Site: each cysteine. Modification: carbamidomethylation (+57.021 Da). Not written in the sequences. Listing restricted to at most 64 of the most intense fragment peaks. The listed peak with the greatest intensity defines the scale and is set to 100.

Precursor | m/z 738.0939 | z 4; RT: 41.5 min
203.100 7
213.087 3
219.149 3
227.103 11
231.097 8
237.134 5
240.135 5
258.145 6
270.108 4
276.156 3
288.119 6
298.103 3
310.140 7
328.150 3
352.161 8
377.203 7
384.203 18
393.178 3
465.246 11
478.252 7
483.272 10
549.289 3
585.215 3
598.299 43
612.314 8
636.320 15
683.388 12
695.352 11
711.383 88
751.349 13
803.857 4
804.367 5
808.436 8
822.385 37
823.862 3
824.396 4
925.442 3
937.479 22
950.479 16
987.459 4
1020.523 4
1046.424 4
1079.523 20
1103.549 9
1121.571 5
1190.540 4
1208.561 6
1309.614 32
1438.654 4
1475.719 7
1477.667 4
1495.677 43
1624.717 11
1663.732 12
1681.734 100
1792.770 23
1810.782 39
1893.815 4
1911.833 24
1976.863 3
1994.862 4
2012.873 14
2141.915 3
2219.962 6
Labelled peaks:
int ET-H2O 213.087
a2 219.149
int PE 227.103
int ET 231.097
int VH 237.134
y2-H2O 258.145
int TEG-H2O 270.108
y2 276.156
int TEG 288.119
int PET-H2O 310.140
int PET 328.150
int HVD 352.161
y3 377.203
b3 384.203
int HVDI 465.246
y4 478.252
b4 483.272
y5 549.289
b5 598.299
y6 636.320
a6 683.388
b6 711.383
y7 751.349
y15-H2O++ 803.857
y8-H2O 804.367
b7 808.436
y8 822.385
b8 937.479
y9 950.479
b9-H2O 1020.523
y10 1079.523
b10-H2O 1121.571
y11 1208.561
y12 1309.614
y13 1438.654
y14-H2O 1477.667
y14 1495.677
y15 1624.717
y16-H2O 1663.732
y16 1681.734
y17-H2O 1792.770
y17 1810.782
y18-H2O 1893.815
y18 1911.833
y19-H2O 1994.862
y19 2012.873
y20 2141.915
Match: FVHVDIPETTEGEGETEEKADSATTEK 99%
Elemental formula: C124H193N31O52
Precursor mass error: +1.8 ppm
Bond coverage: 23 of 26
Protein: Large ribosomal subunit protein bL25 (rplY, A0A0B7GS07)
Protein positions: 182-208
Residues the ladder does not order: F1-H3, E26-K27

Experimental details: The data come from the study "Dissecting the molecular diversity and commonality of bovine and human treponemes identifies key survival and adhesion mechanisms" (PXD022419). Enzyme: trypsin. Note that the instrument was Q Exactive.